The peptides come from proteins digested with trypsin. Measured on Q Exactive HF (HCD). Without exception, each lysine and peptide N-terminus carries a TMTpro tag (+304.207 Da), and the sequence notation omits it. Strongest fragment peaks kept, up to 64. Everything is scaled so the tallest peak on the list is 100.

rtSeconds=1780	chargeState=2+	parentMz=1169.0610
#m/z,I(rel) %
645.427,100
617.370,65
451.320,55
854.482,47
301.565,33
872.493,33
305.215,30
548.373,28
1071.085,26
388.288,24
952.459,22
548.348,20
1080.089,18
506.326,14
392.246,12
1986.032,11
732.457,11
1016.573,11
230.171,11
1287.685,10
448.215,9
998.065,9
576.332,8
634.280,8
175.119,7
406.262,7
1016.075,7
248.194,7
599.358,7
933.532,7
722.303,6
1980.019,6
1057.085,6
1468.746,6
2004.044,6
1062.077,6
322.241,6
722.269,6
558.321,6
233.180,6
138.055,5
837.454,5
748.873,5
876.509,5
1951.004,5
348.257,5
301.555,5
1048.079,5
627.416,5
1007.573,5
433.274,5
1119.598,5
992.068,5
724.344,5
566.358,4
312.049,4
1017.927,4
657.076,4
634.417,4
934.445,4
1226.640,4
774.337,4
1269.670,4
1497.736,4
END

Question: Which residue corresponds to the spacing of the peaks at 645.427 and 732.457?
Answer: Taking the difference yields 87.030, in agreement with serine (S), residue mass 87.032.

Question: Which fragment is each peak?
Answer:
451.32,y1
548.37,y2
645.43,y3
732.46,y4
876.51,y6
933.53,y7
1119.60,y9
1287.69,y11
392.25,b1
548.35,b2
627.42,y3-H2O
1269.67,y11-H2O
617.37,b3-H3PO4
952.46,b6-H3PO4
722.30,b11-H2O 2+
305.22,whole tag

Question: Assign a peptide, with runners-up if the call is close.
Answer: SRS[+79.9663]PGT[+79.9663]PAGEGSGSPPK (prob. 0.99)

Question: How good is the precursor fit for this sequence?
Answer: The calculated m/z is 1169.0603, so the error is +0.6 ppm.

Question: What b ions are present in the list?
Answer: b1 and b2.

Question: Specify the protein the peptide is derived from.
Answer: Alpha-adducin (Add1, Q9QYC0), residues 353 to 369.